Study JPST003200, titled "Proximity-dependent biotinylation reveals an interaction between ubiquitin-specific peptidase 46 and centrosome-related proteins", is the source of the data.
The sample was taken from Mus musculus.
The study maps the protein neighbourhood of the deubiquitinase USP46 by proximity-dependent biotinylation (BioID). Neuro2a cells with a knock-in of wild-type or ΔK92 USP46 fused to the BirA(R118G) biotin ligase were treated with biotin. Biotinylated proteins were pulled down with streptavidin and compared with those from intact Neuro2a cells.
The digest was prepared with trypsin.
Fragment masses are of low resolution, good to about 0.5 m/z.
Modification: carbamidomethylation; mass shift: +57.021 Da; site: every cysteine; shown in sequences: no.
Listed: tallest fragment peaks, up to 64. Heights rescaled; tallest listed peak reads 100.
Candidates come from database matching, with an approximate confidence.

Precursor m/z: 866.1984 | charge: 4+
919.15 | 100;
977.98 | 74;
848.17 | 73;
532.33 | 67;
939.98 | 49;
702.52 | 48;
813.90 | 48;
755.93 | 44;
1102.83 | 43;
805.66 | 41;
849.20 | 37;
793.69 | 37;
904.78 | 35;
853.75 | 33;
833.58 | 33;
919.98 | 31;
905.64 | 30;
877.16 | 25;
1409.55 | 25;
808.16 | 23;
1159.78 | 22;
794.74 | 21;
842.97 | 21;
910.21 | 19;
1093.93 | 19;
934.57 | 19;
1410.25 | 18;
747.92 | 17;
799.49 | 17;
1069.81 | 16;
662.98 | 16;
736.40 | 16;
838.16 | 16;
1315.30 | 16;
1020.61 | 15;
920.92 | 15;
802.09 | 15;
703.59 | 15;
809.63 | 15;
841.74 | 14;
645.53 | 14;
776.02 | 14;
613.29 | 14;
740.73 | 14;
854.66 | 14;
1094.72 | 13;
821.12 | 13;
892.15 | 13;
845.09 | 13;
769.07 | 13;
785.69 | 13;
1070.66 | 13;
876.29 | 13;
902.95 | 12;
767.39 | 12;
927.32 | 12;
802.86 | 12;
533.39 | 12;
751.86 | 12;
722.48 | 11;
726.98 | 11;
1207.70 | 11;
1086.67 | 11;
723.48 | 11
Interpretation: LQVEHPCTEMVADVNLPAAQLQIAMGIPLFR - fairly high, 90%
Modified residues: only the fixed ones
Molecular formula: C153H249N41O44S3
Precursor mass error: -0.7 ppm
Matched intensity: 39%
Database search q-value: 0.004
Taxon: Mus musculus
Residues the ladder does not order: L1-V11, A12-D13, N15-L16, P17-Q20, L21-I23, P28-R31
What each peak is: 919.15 -> b16^2 | 532.33 -> y4 | 702.52 -> y6 | 813.90 -> y15^2 | 755.93 -> b13^2 | 1102.83 -> b20^2 | 805.66 -> b14^2 | 904.78 -> y8 | 833.58 -> y7 | 1409.55 -> b26^2 | 910.21 -> b16-18^2 | 1069.81 -> y20^2 | 662.98 -> b11^2 | 1315.30 -> b24^2 | 703.59 -> y6 isotope | 645.53 -> y5 | 927.32 -> y17^2 | 533.39 -> y4 isotope